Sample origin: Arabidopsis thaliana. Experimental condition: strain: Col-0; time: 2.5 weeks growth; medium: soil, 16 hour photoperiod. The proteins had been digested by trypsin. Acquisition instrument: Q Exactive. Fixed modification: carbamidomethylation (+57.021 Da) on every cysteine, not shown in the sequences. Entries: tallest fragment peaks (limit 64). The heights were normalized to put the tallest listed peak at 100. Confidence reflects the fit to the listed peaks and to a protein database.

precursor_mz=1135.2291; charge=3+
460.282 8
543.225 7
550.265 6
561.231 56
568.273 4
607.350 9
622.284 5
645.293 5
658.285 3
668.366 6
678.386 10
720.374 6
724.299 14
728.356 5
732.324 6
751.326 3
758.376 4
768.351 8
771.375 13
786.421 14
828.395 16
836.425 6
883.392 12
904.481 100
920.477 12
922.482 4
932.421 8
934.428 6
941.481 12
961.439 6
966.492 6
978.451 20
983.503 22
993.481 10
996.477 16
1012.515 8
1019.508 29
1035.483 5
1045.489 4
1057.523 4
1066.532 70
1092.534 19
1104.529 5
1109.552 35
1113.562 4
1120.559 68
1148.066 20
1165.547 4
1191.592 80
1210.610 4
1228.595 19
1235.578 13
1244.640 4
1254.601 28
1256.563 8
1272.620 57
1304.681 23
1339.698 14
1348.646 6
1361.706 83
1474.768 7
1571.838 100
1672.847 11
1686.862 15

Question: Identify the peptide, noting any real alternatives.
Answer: NGPLGEAEDLLYPGGSFDPLGLATDPEAFAELK
Confidence: very high

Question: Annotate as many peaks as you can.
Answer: 460.282 (y4+) | 550.265 (b6-H2O+) | 561.231 (int(PGGSFD)) | 568.273 (b6+) | 607.350 (y5+) | 622.284 (b7-NH3+) | 645.293 (int(PEAFAE)) | 678.386 (y6+) | 751.326 (b8-NH3+) | 768.351 (b8+) | 786.421 (y15++) | 883.392 (b9+) | 904.481 (y8+) | 978.451 (b10-H2O+) | 996.477 (b10+) | 1019.508 (y9+) | 1057.523 (y21-H2O++) | 1066.532 (y21++) | 1092.534 (b11-NH3+) | 1109.552 (b11+) | 1120.559 (y10+) | 1148.066 (y22++) | 1191.592 (y11+) | 1254.601 (b12-H2O+) | 1272.620 (b12+) | 1304.681 (y12+) | 1361.706 (y13+) | 1474.768 (y14+) | 1571.838 (y15+) | 1686.862 (y16+)

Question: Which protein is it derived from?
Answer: Chlorophyll a-b binding protein 2, chloroplastic (LHCB1.1, P0CJ48), residues 180 to 212; number of other genes with the same peptide: 4.

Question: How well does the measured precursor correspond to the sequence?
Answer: The m/z calculates to 1135.2242, so the error is +4.3 ppm.

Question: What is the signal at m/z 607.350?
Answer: The annotation at m/z 607.350 is y5+, which stands for the last 5 residues (FAELK), charge 1+.